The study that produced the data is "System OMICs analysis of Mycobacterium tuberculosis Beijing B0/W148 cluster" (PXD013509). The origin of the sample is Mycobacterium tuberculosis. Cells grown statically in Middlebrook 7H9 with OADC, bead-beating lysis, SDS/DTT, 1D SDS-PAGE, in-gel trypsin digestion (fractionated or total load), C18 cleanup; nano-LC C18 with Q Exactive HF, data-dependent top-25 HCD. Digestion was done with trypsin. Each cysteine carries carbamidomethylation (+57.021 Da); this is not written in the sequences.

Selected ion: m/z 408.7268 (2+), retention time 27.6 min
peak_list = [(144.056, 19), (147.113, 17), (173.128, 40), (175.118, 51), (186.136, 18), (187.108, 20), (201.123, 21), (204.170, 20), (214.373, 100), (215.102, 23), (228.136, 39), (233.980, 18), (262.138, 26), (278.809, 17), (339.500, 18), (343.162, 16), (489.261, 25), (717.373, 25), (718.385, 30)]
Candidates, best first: {"VDLNLDK": "confident"}
Mods: none | Precursor mass error: +0.2 ppm | Cleavages seen: 5 of 6 | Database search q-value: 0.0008 | Source protein: Hydroxymycolate synthase MmaA4 (mmaA4, Q79FX8) | Organism: Mycobacterium tuberculosis | Observed mass: 815.439 Da | Stretches of unproven order: N4-L5
Assigned peaks: 147.113 y1+; 187.108 a2+; 215.102 b2+; 262.138 y2+; 489.261 y4+; 717.373 y6+